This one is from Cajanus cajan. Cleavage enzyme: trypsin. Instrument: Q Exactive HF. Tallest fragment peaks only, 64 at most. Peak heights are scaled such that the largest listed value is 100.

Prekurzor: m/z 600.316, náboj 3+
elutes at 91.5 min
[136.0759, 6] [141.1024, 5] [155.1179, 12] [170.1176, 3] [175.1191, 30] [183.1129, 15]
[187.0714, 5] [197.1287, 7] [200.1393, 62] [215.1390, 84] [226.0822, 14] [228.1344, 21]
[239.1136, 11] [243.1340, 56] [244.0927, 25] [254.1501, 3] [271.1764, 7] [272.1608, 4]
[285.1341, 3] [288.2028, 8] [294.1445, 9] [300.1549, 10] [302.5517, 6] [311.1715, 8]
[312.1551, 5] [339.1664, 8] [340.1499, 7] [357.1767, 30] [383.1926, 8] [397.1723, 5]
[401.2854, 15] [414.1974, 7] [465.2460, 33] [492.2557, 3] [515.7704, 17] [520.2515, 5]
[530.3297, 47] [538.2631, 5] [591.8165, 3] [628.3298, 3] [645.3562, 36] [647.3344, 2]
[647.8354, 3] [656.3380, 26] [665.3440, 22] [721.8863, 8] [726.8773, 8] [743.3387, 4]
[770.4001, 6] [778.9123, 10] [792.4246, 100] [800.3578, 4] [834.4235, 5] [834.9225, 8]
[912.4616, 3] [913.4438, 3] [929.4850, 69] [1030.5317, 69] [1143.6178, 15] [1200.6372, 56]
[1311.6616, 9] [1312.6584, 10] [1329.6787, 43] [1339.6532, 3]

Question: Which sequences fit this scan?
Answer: IENIEGLTHFDEILR - 0.99

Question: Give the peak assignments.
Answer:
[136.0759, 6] [?] [141.1024, 5] [?] [155.1179, 12] [?] [170.1176, 3] [?] [175.1191, 30] [y1] [183.1129, 15] [?]
[187.0714, 5] [internal EG] [197.1287, 7] [?] [200.1393, 62] [internal NI-CO] [215.1390, 84] [a2] [226.0822, 14] [internal EN-H2O] [228.1344, 21] [internal NI]
[239.1136, 11] [internal TH] [243.1340, 56] [b2] [244.0927, 25] [internal EN] [254.1501, 3] [internal GLT-H2O] [271.1764, 7] [y2-NH3] [272.1608, 4] [internal GLT]
[285.1341, 3] [internal HF] [288.2028, 8] [y2] [294.1445, 9] [?] [300.1549, 10] [internal IEG] [302.5517, 6] [?] [311.1715, 8] [?]
[312.1551, 5] [?] [339.1664, 8] [b3-H2O] [340.1499, 7] [b3-NH3] [357.1767, 30] [b3] [383.1926, 8] [?] [397.1723, 5] [?]
[401.2854, 15] [y3] [414.1974, 7] [internal NIEG] [465.2460, 33] [y7++] [492.2557, 3] [?] [515.7704, 17] [y8++] [520.2515, 5] [?]
[530.3297, 47] [y4] [538.2631, 5] [?] [591.8165, 3] [y10-H2O++] [628.3298, 3] [y5-NH3] [645.3562, 36] [y5] [647.3344, 2] [?]
[647.8354, 3] [?] [656.3380, 26] [?] [665.3440, 22] [y11++] [721.8863, 8] [y12++] [726.8773, 8] [?] [743.3387, 4] [?]
[770.4001, 6] [y13-NH3++] [778.9123, 10] [y13++] [792.4246, 100] [y6] [800.3578, 4] [?] [834.4235, 5] [y14-H2O++] [834.9225, 8] [y14-NH3++]
[912.4616, 3] [y7-NH3] [913.4438, 3] [?] [929.4850, 69] [y7] [1030.5317, 69] [y8] [1143.6178, 15] [y9] [1200.6372, 56] [y10]
[1311.6616, 9] [y11-H2O] [1312.6584, 10] [y11-NH3] [1329.6787, 43] [y11] [1339.6532, 3] [?]

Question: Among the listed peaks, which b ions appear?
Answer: b2 and b3.

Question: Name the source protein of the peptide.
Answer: Pyruvate kinase (KK1_029328, A0A151S2F3), residues 244 to 258.

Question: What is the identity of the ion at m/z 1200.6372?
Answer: The ion observed at m/z 1200.6372 is y10. It represents the last 10 residues (GLTHFDEILR), charge 1+.

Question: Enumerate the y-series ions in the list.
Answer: y1, y2, y3, y4, y5, y6, y7, y8, y9, y10, y11, y12 and y13.